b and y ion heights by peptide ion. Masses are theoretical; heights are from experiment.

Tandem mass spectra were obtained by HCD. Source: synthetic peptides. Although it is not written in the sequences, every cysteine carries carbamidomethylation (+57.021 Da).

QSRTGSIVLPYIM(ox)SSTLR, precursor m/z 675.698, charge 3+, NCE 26
175.119 (1) = y1
365.696 (12) = b7²⁺
389.251 (1) = y3
412.221 (4) = y7²⁺
415.230 (34) = b8²⁺
471.772 (10) = b9²⁺
476.283 (3) = y4
493.752 (2) = y8²⁺
520.298 (7) = b10²⁺
542.279 (100) = y9²⁺
563.315 (9) = y5
598.821 (16) = y10²⁺
601.830 (4) = b11²⁺
617.300 (4) = b6
710.350 (16) = y6
730.384 (30) = b7
823.434 (15) = y7
829.453 (66) = b8
942.537 (62) = b9
986.498 (11) = y8
1083.550 (86) = y9
1196.634 (5) = y10
1202.653 (4) = b11

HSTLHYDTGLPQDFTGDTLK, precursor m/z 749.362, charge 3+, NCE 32
147.113 (14) = y1
225.098 (12) = b2
260.197 (7) = y2
288.648 (9) = b5²⁺
326.146 (2) = b3
361.245 (13) = y3
370.180 (6) = b6²⁺
427.693 (33) = b7²⁺
439.230 (15) = b4
478.217 (9) = b8²⁺
506.728 (100) = b9²⁺
533.293 (16) = y5
561.277 (99) = y10²⁺
563.270 (18) = b10²⁺
576.289 (22) = b5
611.796 (2) = b11²⁺
634.341 (16) = y6
739.352 (3) = b6
781.409 (30) = y7
854.379 (4) = b7
896.436 (50) = y8
1012.448 (29) = b9
1024.495 (19) = y9
1121.547 (98) = y10
1125.532 (47) = b10

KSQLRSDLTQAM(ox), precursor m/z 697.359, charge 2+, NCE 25
166.053 (33) = y1
216.134 (4) = b2
237.090 (47) = y2
365.149 (12) = y3
457.277 (1) = b4
466.197 (13) = y4
515.288 (4) = b9²⁺
579.317 (42) = b10²⁺
613.378 (5) = b5
614.836 (100) = b11²⁺
633.311 (5) = y11²⁺
700.410 (3) = b6
781.340 (1) = y7
815.437 (14) = b7
928.521 (14) = b8
937.441 (4) = y8
1029.569 (15) = b9
1050.525 (3) = y9
1157.627 (23) = b10
1178.583 (4) = y10
1228.664 (14) = b11
1265.615 (12) = y11

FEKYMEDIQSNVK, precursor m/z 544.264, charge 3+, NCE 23
147.113 (7) = y1
277.118 (12) = b2
288.161 (9) = y5²⁺
344.703 (16) = y6²⁺
360.224 (4) = y3
402.217 (4) = y7²⁺
414.683 (12) = b6²⁺
447.256 (52) = y4
472.197 (43) = b7²⁺
528.739 (12) = b8²⁺
532.258 (4) = y9²⁺
568.277 (4) = b4
575.315 (100) = y5
592.768 (7) = b9²⁺
677.837 (32) = y11²⁺
688.399 (20) = y6
699.317 (5) = b5
742.359 (18) = y12²⁺
803.426 (23) = y7
828.360 (9) = b6
932.468 (7) = y8
943.387 (62) = b7
1056.471 (9) = b8

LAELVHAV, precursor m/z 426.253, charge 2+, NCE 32
118.086 (3) = y1
185.128 (41) = b2
189.123 (2) = y2
314.171 (21) = b3
326.182 (100) = y3
332.195 (2) = b6²⁺
425.251 (20) = y4
538.335 (11) = y5
667.377 (25) = y6
738.414 (33) = y7

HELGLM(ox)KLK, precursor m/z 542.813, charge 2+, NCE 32
147.113 (85) = y1
260.197 (25) = y2
267.109 (100) = b2
268.167 (4) = y4²⁺
353.220 (3) = y6²⁺
380.193 (16) = b3
388.292 (8) = y3
437.214 (6) = b4
469.760 (22) = b8²⁺
474.283 (7) = y8²⁺
535.327 (9) = y4
550.298 (19) = b5
697.334 (25) = b6
705.433 (19) = y6
818.517 (54) = y7
825.429 (15) = b7
947.559 (51) = y8

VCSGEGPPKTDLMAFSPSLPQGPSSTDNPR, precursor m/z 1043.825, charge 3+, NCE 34
175.119 (5) = y1
260.106 (8) = b2
272.172 (11) = y2
347.138 (2) = b3
386.215 (27) = y3
501.242 (3) = y4
533.202 (2) = b5
564.753 (2) = b11²⁺
578.273 (22) = y11²⁺
590.224 (2) = b6
602.289 (4) = y5
634.815 (3) = y12²⁺
689.321 (4) = y6
726.857 (3) = y14²⁺
776.353 (3) = y7
873.406 (20) = y8
912.424 (4) = b9
930.428 (39) = y9
931.427 (12) = b18²⁺
1013.472 (2) = b10
1058.486 (9) = y10
1128.499 (3) = b11
1155.539 (100) = y11
1241.583 (4) = b12
1268.623 (3) = y12
1355.655 (5) = y13
1372.624 (3) = b13
1435.685 (1) = y28²⁺
1443.661 (4) = b14
1452.708 (17) = y14
1539.740 (5) = y15
1590.729 (2) = b15
1677.761 (2) = b16
1686.808 (1) = y16

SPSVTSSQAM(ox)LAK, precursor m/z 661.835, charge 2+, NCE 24
147.113 (9) = y1
185.092 (26) = b2
218.150 (9) = y2
272.124 (20) = b3
331.234 (8) = y3
371.193 (26) = b4
472.240 (20) = b5
476.742 (7) = y9²⁺
478.269 (6) = y4
526.276 (2) = y10²⁺
549.307 (10) = y5
559.272 (4) = b6
569.792 (7) = y11²⁺
618.319 (36) = y12²⁺
646.304 (2) = b7
677.365 (9) = y6
764.397 (23) = y7
774.363 (3) = b8
845.400 (3) = b9
851.429 (45) = y8
952.477 (100) = y9
992.435 (3) = b10
1051.545 (15) = y10
1105.519 (3) = b11
1138.577 (21) = y11
1176.557 (4) = b12

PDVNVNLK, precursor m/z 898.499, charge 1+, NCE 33
147.113 (10) = y1
213.087 (33) = b2
260.197 (9) = y2
312.155 (37) = b3
374.240 (49) = y3
426.198 (100) = b4
473.308 (26) = y4
525.267 (55) = b5
587.351 (22) = y5
639.310 (32) = b6
686.420 (30) = y6
752.394 (27) = b7
801.446 (6) = y7

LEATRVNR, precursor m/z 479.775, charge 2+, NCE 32
175.119 (53) = y1
243.134 (46) = b2
289.162 (8) = y2
314.171 (5) = b3
323.193 (4) = y5²⁺
358.712 (100) = y6²⁺
388.230 (16) = y3
415.219 (2) = b4
423.233 (13) = y7²⁺
544.331 (2) = y4
571.320 (11) = b5
670.388 (4) = b6
716.416 (7) = y6
784.431 (31) = b7
845.459 (4) = y7

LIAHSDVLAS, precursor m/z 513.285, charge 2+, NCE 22
106.050 (34) = y1
177.087 (100) = y2
227.175 (4) = b2
290.171 (8) = y3
368.703 (8) = b7²⁺
425.245 (36) = b8²⁺
435.271 (2) = b4
460.764 (45) = b9²⁺
522.303 (1) = b5
637.330 (3) = b6
736.399 (44) = b7
799.394 (4) = y8
849.483 (87) = b8
920.520 (20) = b9

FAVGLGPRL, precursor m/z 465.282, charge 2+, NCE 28
219.113 (73) = b2
278.184 (3) = y5²⁺
318.181 (8) = b3
356.229 (7) = y7²⁺
375.203 (5) = b4
385.256 (8) = y3
442.277 (45) = y4
555.361 (18) = y5
612.383 (100) = y6
711.451 (70) = y7
782.488 (17) = y8

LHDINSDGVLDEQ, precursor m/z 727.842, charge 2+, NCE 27
147.076 (35) = y1
251.150 (8) = b2
276.119 (11) = y2
366.177 (10) = b3
391.146 (13) = y3
426.696 (5) = b8²⁺
476.230 (15) = b9²⁺
479.261 (11) = b4
504.230 (13) = y4
532.772 (7) = b10²⁺
590.286 (13) = b11²⁺
593.304 (14) = b5
654.807 (8) = b12²⁺
660.320 (1) = y6
680.336 (7) = b6
795.363 (17) = b7
852.385 (34) = b8
951.453 (100) = b9
1064.537 (56) = b10
1179.564 (33) = b11
1308.607 (30) = b12

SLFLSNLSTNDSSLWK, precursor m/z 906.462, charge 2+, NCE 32
147.113 (8) = y1
201.123 (63) = b2
333.192 (26) = y2
348.192 (79) = b3
446.276 (8) = y3
461.276 (8) = b4
533.308 (11) = y4
548.308 (4) = b5
620.340 (23) = y5
662.351 (4) = b6
735.367 (10) = y6
775.435 (9) = b7
849.410 (14) = y7
950.458 (31) = y8
1037.490 (100) = y9
1150.574 (31) = y10
1264.617 (31) = y11
1351.649 (62) = y12
1464.733 (19) = y13
1611.801 (5) = y14